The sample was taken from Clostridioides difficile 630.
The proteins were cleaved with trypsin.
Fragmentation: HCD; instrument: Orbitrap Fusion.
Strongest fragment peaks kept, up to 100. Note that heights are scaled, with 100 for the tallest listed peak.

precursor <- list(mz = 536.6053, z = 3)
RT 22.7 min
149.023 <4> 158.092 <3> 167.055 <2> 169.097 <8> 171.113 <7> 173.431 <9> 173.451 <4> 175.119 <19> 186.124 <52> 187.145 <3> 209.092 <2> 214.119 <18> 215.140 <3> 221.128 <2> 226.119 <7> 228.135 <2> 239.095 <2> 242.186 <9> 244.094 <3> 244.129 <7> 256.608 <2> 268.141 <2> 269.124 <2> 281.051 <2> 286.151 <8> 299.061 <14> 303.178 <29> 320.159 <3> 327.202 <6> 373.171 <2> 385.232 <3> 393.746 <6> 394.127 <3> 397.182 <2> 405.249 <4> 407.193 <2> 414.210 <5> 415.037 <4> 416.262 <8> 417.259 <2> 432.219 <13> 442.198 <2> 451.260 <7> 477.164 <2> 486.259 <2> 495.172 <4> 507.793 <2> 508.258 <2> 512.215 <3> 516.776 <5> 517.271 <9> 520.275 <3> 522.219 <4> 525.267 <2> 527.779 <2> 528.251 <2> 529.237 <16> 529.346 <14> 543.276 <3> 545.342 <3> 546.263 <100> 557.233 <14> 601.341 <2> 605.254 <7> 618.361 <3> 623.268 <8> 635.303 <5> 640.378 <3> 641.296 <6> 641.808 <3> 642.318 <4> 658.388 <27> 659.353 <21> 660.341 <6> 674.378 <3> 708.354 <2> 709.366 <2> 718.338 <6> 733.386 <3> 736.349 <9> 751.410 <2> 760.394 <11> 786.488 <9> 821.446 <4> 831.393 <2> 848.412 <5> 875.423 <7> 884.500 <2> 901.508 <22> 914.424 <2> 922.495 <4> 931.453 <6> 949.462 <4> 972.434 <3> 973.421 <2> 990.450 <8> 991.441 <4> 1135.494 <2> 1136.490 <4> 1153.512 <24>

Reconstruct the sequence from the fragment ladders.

A precursor at m/z 536.6053 with charge 3+ means a neutral mass of 1606.794 Da.

The y ladder begins at 19.018 (water plus a proton) and is read from the C-terminus:
y1 175.119: +156.101 = R
y2 303.178: +128.059 = Q
y3 432.219: +129.041 = E
y4 546.263: +114.044 = N
y5 659.353: +113.090 = L/I
y6 760.394: +101.041 = T
y7 875.423: +115.029 = D
y8 990.450: +115.027 = D
y9 1153.512: +163.062 = Y
Step from the final y ion to the whole peptide (MH+): 454.29 = a stretch of undetermined residues

The b-ion series, read from the N-terminus, with a start of 1.007 (one proton):
b2 214.119: +213.112 = perhaps G + R, or N + V (order unknown)
b3 327.202: +113.083 = L/I
b5 618.361: +291.159 = perhaps K + Y (order unknown)
b6 733.386: +115.025 = D
b7 848.412: +115.026 = D
b8 949.462: +101.050 = T

b 327.202 plus y 1153.512 differs from the neutral mass plus two protons by 128.09 = K

These singly charged ions give only part of the sequence: {213.112}LKYDDTLNEQR. Read L as L or I.

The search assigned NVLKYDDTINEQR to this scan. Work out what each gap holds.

NV accounts for the 213.112 gap (calc. 213.111).
Peptide mass: 1606.795 Da (calculated).

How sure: 99%
What each peak is: y(1)-NH3 (158.092) | y(1) (175.119) | a(2) (186.124) | int TI-CO (187.145) | b(2) (214.119) | int TI (215.140) | int IN (228.135) | int LK (242.186) | int NE (244.094) | y(2)-NH3 (286.151) | y(2) (303.178) | b(3) (327.202) | int YDD (394.127) | int LKY (405.249) | int KYD (407.193) | y(3)-H2O (414.210) | y(3) (432.219) | int YDDT (495.172) | int LKYD (520.275) | int KYDD (522.219) | y(4)-H2O (528.251) | y(4)-NH3 (529.237) | y(4) (546.263) | b(5) (618.361) | y(5)-NH3 (642.318) | y(5) (659.353) | b(6) (733.386) | y(6) (760.394) | b(7)-NH3 (831.393) | b(7) (848.412) | y(7) (875.423) | b(8)-H2O (931.453) | b(8) (949.462) | y(8)-H2O (972.434) | y(8)-NH3 (973.421) | y(8) (990.450) | y(9)-H2O (1135.494) | y(9)-NH3 (1136.490) | y(9) (1153.512)